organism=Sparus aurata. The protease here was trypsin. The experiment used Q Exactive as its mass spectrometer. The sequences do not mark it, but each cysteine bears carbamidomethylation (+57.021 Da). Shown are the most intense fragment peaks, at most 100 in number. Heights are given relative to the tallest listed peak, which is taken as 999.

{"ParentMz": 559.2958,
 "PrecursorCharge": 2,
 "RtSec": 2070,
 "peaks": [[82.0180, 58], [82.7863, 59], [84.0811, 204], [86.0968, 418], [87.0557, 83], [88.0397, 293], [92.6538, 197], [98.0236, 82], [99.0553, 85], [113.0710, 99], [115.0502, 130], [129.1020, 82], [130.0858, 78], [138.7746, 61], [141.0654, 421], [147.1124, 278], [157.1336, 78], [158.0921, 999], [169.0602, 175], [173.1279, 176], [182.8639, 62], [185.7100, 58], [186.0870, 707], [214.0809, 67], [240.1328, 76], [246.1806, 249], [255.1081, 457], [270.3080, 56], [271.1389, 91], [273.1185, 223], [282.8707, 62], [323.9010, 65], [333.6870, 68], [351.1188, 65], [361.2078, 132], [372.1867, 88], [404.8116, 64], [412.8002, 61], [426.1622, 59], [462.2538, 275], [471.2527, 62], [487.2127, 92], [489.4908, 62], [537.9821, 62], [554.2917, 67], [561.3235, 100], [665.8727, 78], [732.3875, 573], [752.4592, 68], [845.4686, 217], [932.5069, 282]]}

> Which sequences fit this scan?
NASLGNVTDVK
How sure: 0.99

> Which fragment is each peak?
[(147.11, "y1"), (246.18, "y2"), (361.21, "y3"), (462.25, "y4"), (561.32, "y5"), (732.39, "y7"), (845.47, "y8"), (932.51, "y9"), (186.09, "b2"), (273.12, "b3"), (129.10, "y1-H2O"), (130.09, "y1-NH3"), (169.06, "b2-NH3"), (255.11, "b3-H2O"), (87.06, "a1"), (158.09, "a2"), (271.14, "int GNV"), (372.19, "int SLGN"), (84.08, "imm. K-NH3"), (86.10, "imm. L/I"), (88.04, "imm. D")]

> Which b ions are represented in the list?
b2 and b3.

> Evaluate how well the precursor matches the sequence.
The calculated m/z is 559.2960, so the error is -0.4 ppm.